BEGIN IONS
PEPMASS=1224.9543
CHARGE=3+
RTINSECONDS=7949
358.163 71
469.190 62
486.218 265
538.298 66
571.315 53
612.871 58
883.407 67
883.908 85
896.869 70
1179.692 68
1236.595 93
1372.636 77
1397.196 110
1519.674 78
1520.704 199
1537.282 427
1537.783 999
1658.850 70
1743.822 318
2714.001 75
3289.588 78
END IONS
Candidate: not identified

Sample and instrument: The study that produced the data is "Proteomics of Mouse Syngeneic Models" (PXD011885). The biological material was derived from Mus musculus. Conditions of this sample: strain: EMT6; tumor type: breast cancer; extract: membrane-enriched fraction. Digestion was done with trypsin. Measured on Q Exactive (HCD).